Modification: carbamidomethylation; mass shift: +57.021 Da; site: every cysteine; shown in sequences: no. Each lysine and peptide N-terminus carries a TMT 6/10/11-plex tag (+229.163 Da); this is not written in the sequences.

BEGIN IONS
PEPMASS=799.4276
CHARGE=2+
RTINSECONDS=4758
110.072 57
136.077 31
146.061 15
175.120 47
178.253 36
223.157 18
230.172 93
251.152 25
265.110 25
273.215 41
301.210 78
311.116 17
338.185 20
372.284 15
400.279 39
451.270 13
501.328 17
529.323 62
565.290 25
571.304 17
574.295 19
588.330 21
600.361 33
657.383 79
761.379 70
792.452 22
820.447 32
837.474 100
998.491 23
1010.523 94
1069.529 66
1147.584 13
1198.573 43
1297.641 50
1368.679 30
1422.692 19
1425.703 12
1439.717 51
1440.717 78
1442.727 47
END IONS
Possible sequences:
- AVEAGYW[Trp->Kynurenin]HLYR - 90%
Molecular formula: C72[13C]4H109N18[15N]O19
Monoisotopic mass: 1596.8252 Da
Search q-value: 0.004
Measured neutral mass: 1596.841 Da
Order taken from the database: none
Fragment matches:
ion	m/z
immonium H	110.07
immonium Y	136.08
y1	175.12
internal HL-CO	223.16
tag ion	230.17
internal HL	251.15
a1	273.22
b1	301.21
y2	338.19
a2	372.28
b2	400.28
y3	451.27
a3	501.33
b3	529.32
b8-H2O²⁺	565.29
y4-NH3	571.30
b8²⁺	574.30
y4	588.33
b4	600.36
b5	657.38
y5-NH3	761.38
a6	792.45
b6	820.45
y7	998.49
b7	1010.52
y8	1069.53
b8	1147.58
y9	1198.57
y10	1297.64

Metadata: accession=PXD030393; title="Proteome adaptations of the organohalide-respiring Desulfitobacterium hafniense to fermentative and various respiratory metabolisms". The sample under study is from Desulfitobacterium hafniense DCB-2. Protein digestion was performed with trypsin. Fragmentation by HCD; spectra measured on Orbitrap Fusion Lumos.